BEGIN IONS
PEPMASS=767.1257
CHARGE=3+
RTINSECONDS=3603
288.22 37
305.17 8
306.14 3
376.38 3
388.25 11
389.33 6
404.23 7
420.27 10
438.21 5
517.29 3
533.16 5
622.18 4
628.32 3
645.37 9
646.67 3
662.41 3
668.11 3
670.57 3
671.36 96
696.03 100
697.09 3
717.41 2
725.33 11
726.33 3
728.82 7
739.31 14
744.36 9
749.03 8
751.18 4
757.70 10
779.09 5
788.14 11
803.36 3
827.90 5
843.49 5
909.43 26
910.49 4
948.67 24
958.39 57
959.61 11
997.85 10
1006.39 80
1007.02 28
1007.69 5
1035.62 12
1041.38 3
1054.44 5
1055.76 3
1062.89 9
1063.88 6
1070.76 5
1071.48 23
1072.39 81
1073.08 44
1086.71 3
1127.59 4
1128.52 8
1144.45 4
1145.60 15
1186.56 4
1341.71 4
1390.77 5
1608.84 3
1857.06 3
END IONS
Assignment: [+304.2071]-VLQVVDK[+304.2071]PSPPQDLR
How sure: 99%
Modifications: a TMTpro tag on the N-terminus and a TMTpro tag on K7; Formula: C91[13C]14H177N23[15N]4O29; Theoretical neutral mass: 2298.3557 Da; Share of listed intensity explained: 57%; Bond coverage: 9 of 14; Protein's organism: Homo sapiens; Peptide ends: one end was not made by the enzyme
Peaks accounted for: 288.22 y2 | 376.38 a1 | 404.23 b1 | 517.29 b2 | 645.37 b3 | 662.41 y9-H2O^2+ | 671.36 y9^2+ | 696.03 b7^2+ | 725.33 y6 | 726.33 y6 13C | 728.82 y10^2+ | 744.36 b4 or b8^2+ | 788.14 b9^2+ | 843.49 b5 | 909.43 y8 | 910.49 y8 13C | 948.67 y14^2+ | 958.39 b6 | 997.85 b13-H2O^2+ or b13-NH3^2+ | 1006.39 b13^2+ | 1062.89 b14^2+ | 1341.71 y9 | 1390.77 b7

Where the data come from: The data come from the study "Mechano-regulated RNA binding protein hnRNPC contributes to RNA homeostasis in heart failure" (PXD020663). The sample was sourced from Homo sapiens. The study asks how extracellular matrix remodelling in heart failure changes the RNA-binding protein hnRNPC, its localisation to the sarcomeric Z-disk, and alternative splicing. The proteomics part uses hnRNPC immunoprecipitation and TMT-labelled quantitative proteomics. Protein digestion was performed with trypsin. The peptide ions were fragmented by CID; the mass spectrometer was Orbitrap Fusion Lumos. Expect fragment mass errors of up to 0.5 m/z.